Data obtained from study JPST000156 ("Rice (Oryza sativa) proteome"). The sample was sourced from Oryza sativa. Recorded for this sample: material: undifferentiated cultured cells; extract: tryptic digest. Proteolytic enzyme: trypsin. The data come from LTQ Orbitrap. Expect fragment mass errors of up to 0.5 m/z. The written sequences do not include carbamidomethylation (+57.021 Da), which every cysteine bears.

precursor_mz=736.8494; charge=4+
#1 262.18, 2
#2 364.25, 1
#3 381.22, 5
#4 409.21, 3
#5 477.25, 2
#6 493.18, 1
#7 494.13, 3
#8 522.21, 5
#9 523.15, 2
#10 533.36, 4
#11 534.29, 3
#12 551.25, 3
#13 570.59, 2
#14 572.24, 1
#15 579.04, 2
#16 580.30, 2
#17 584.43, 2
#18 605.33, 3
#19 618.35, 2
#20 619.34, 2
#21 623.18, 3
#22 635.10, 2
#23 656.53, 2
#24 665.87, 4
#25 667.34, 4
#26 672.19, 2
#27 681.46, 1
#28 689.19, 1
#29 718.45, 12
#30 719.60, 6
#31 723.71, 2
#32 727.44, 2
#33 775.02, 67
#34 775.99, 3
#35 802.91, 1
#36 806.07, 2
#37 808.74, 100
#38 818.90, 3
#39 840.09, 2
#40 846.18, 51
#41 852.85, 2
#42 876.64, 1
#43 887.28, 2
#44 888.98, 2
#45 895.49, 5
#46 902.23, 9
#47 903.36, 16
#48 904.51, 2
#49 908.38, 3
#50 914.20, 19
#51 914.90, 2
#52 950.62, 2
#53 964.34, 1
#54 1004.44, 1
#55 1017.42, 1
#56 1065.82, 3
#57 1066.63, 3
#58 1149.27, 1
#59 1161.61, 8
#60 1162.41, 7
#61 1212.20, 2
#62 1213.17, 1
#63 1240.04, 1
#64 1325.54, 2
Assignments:
y14++	818.90
y18+++	665.87
y21++ +PDD	1161.61
y21+++	775.02
y22+++ +T	808.74
y23+++ +I	846.18
y25+++ +GF	914.20
b4	409.21
b5 +I	522.21
b6 +T	623.18
b17++	903.36
b6-H2O	605.33
a4	381.22
b5 M+1	523.15
Candidate: GFGFITPDDGGEDLFVHQSSLKSDGYR (0.90)
Elemental formula: C131H190N34O44
Calculated mass: 2943.3675 Da
Precursor mass error: +0.3 ppm
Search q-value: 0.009